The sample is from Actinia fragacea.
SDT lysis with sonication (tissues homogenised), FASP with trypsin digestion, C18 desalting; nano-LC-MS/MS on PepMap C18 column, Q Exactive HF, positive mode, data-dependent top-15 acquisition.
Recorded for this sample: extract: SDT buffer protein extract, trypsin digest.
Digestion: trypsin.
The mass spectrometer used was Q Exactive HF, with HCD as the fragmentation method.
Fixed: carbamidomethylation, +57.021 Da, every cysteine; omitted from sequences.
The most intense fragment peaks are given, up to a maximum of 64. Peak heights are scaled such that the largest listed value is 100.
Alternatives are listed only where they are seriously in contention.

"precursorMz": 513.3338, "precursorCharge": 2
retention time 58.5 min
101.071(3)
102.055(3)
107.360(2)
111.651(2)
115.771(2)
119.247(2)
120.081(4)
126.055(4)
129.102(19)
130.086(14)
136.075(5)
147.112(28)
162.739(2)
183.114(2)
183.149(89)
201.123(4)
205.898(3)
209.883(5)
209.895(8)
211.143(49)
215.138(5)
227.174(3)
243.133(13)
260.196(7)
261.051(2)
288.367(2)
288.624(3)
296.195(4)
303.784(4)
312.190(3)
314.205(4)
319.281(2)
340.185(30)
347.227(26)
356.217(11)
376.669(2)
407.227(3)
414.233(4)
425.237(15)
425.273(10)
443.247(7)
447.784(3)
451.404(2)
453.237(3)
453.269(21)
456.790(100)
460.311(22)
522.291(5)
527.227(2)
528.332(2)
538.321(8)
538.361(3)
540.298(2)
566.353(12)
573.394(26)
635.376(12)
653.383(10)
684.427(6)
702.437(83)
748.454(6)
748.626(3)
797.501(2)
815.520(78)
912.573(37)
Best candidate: none found
Observed mass: 1024.653 Da